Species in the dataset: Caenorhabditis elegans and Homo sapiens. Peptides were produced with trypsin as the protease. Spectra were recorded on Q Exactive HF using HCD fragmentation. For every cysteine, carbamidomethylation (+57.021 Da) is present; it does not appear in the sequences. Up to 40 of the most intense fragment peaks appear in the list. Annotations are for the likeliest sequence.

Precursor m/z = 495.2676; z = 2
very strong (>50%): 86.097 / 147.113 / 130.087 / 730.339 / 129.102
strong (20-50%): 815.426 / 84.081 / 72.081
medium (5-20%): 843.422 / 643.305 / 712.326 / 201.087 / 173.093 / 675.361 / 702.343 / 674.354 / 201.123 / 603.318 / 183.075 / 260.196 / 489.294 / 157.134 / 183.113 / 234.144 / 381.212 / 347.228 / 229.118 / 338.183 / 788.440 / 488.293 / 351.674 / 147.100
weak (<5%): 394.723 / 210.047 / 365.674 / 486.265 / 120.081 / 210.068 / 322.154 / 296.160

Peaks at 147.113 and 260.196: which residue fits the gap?
The gap equals 113.083 and corresponds to leucine or isoleucine (L/I), which has a residue mass of 113.084.

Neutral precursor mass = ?
988.521 Da. Working: subtract the proton mass 1.00728 from the m/z, then multiply by 2.

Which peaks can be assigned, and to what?
147.113  y1
260.196  y2
347.228  y3
381.212  y6²⁺
229.118  b2
643.305  b5
322.154  b5²⁺
730.339  b6
365.674  b6²⁺
843.422  b7
129.102  y1-H2O
130.087  y1-NH3
712.326  b6-H2O
201.123  a2
702.343  a6
815.426  a7
486.265  precursor-H2O²⁺
72.081  imm. V
84.081  imm. K-NH3
86.097  imm. L/I

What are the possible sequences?
VEREESIK - 0.90